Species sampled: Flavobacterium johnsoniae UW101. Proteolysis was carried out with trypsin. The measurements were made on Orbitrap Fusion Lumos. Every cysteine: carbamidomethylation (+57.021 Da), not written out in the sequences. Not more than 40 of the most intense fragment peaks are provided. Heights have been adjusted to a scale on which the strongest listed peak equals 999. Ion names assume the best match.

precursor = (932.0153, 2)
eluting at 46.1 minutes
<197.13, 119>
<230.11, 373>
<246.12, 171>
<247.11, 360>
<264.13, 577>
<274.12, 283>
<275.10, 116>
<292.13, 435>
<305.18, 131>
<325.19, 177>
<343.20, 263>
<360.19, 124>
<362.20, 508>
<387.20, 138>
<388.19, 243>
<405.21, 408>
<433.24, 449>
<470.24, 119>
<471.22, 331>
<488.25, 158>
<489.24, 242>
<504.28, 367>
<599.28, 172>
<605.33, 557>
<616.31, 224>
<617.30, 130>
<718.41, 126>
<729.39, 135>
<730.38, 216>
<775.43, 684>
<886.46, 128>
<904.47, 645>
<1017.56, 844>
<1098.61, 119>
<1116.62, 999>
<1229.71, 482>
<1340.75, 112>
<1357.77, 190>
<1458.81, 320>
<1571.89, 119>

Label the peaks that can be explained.
ion	m/z
int. TQ	230.11
a2	264.13
b2-H2O	274.12
b2-NH3	275.10
b2	292.13
y3	305.18
int. LTQ-H2O	325.19
int. LTQ	343.20
y4	362.20
b3-H2O	387.20
b3-NH3	388.19
b3	405.21
y5	433.24
b4-H2O	488.25
b4-NH3	489.24
y6	504.28
y7	605.33
b5-H2O	616.31
b5-NH3	617.30
y8	718.41
b6-H2O	729.39
b6-NH3	730.38
y9	775.43
y10-H2O	886.46
y10	904.47
y11	1017.56
y12-H2O	1098.61
y12	1116.62
y13	1229.71
y14-NH3	1340.75
y14	1357.77
y15	1458.81
y16	1571.89

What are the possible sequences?
QYLTQIVIEGITAAGGTK
Estimated confidence: near certain
Close rivals: -

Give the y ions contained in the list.
y3, y4, y5, y6, y7, y8, y9, y10, y11, y12, y13, y14, y15 and y16.

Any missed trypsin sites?
Missed sites: 0.

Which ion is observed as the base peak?
The peak at m/z 1116.62 is the ion y12, which here means the last 12 residues (VIEGITAAGGTK), charge 1+.